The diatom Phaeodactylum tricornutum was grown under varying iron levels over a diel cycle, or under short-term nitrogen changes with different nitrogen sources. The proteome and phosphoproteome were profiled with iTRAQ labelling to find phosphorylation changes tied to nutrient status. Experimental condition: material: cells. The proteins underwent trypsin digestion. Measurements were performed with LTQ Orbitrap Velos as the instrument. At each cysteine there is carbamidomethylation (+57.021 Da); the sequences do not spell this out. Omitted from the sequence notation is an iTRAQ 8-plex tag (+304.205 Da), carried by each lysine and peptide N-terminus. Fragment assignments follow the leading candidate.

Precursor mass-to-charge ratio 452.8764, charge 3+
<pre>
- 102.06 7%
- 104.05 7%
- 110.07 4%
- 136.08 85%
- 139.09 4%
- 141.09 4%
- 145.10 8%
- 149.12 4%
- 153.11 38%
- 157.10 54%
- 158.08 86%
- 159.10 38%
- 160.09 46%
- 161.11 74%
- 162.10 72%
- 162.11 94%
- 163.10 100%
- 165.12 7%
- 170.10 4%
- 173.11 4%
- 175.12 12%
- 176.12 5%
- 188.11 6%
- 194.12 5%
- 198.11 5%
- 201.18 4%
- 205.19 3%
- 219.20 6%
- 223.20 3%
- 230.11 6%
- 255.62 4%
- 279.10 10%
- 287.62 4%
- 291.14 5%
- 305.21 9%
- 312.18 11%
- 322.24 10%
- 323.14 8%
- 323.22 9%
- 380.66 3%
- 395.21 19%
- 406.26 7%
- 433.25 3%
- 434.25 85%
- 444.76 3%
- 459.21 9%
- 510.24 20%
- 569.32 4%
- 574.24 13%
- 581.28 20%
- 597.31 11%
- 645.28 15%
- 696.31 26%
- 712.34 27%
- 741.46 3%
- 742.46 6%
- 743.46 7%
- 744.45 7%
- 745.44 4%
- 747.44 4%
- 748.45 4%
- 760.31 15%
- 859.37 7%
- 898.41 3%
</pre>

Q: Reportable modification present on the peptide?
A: Yes, report oxidation on M6.

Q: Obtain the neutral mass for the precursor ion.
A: 1355.607 Da, i.e. (m/z − 1.00728) × 3.

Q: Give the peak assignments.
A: y1 +R 175.12; y2 +H 312.18; y3 +M(ox) 459.21; y3^2 230.11; y4 +D 574.24; y4^2 287.62; y5 +A 645.28; y5^2 323.14; y6 +D 760.31; y6^2 380.66; b1 +E 434.25; b2 +Y 597.31; b3 +D 712.34; b5 +AD 898.41; y3-CH4SO 395.21; y3-CH4SO^2 198.11; y4-CH4SO 510.24; y4-CH4SO^2 255.62; y5-CH4SO 581.28; y5-CH4SO^2 291.14; y6-CH4SO 696.31; y7-CH4SO 859.37; a1 406.26; a2 569.32; immonium E 102.06; immonium M 104.05; immonium H 110.07; immonium Y 136.08

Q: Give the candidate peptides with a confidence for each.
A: EYDADM(ox)HR - 0.99

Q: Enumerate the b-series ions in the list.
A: b1, b2, b3 and b5.